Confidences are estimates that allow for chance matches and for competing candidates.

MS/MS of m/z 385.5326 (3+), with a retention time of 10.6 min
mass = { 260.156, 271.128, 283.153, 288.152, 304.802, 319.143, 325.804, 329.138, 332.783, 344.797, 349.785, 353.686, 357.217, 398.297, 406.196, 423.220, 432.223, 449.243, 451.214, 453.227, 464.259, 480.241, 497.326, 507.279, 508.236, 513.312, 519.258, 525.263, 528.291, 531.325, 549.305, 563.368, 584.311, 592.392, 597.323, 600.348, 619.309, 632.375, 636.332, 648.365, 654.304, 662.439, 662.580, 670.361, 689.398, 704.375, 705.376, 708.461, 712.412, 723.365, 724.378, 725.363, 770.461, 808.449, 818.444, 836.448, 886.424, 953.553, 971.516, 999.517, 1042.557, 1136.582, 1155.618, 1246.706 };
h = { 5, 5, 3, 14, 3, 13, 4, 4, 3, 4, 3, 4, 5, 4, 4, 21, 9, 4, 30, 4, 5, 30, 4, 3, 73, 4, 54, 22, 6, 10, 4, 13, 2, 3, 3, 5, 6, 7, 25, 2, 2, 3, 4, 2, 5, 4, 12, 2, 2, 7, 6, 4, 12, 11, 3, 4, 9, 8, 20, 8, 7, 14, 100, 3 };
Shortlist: {"RMYGKSLYH": 0.99}
Modified residues: none; Intensity explained: 50%; Backbone bonds with an ion: 7 of 8; Organism: Homo sapiens
Fragment matches:
a2: 260.156
b2: 288.152
y2: 319.143
a3: 423.220
y3: 432.223
b3: 451.214
a4: 480.241
b4: 508.236
y4: 519.258
b5-NH3: 619.309
b5: 636.332
y6: 704.375
b6: 723.365
b6+i: 724.378
a7: 808.449
b7-H2O: 818.444
b7: 836.448
a8: 971.516
b8: 999.517

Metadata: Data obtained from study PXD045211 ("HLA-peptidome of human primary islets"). The sample under study is from Homo sapiens. Prep note: protease digestion skipped. The mass spectrometer was timsTOF SCP.